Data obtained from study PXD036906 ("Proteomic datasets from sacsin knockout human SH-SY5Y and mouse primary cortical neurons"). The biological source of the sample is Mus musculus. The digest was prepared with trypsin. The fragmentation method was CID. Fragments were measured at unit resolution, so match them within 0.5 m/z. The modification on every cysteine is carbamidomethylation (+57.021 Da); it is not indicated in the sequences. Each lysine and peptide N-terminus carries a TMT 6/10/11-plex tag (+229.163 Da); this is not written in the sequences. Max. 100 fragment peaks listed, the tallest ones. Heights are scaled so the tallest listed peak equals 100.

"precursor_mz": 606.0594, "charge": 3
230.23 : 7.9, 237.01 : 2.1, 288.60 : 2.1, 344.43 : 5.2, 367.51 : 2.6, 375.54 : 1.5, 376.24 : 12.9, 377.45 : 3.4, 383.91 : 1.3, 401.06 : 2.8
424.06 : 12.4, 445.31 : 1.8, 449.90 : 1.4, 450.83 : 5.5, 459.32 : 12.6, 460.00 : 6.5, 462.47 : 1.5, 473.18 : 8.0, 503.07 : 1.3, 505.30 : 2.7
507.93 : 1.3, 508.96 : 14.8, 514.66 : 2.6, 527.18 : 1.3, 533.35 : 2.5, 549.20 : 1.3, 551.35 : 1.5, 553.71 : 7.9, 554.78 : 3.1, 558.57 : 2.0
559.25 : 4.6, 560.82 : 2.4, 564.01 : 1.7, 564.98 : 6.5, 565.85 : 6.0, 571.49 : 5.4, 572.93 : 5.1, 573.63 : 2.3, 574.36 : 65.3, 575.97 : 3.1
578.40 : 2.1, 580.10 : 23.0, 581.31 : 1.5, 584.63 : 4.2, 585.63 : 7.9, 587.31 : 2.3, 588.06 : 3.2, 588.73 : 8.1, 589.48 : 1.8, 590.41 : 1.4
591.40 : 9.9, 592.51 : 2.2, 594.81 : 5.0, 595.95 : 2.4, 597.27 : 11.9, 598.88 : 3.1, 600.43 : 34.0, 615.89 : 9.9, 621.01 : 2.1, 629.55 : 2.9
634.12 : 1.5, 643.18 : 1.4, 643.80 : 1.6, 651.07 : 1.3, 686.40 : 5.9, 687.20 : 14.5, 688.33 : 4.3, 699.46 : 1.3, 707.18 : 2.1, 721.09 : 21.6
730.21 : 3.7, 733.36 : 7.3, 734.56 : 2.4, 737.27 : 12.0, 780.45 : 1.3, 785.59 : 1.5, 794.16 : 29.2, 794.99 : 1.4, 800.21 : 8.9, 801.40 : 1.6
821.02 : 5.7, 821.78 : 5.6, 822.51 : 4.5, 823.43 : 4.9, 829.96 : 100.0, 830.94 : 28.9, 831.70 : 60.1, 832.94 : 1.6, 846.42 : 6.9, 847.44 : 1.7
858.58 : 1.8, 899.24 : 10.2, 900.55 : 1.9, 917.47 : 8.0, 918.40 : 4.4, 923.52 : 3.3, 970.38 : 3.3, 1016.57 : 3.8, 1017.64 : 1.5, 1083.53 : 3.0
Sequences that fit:
* NTNQIVAIKK (prob. 0.99)
Chemical formula: C73[13C]12H149N18[15N]3O21
Error: +0.7 ppm
Explained intensity: 23%
From protein: Cyclin-dependent kinase 7 (Cdk7, Q03147)
Species: Mus musculus
Precursor neutral mass: 1815.156 Da
Peak identities:
  376.24 y1 +K
  733.36 y2 +K
  846.42 y3 +I
  424.06 y3^2
  917.47 y4 +A
  459.32 y4^2
  1016.57 y5 +V
  508.96 y5^2
  686.40 y8^2 +NQI
  737.27 y9^2 +T
  559.25 b3 +NTN
  687.20 b4 +Q
  800.21 b5 +I
  899.24 b6 +V
  970.38 b7 +A
  1083.53 b8 +I
  721.09 b9^2 +K
  688.33 b4 M+1
  734.56 y2 M+1
  801.40 b5 M+1
  847.44 y3 M+1
  918.40 y4 M+1
  1017.64 y5 M+1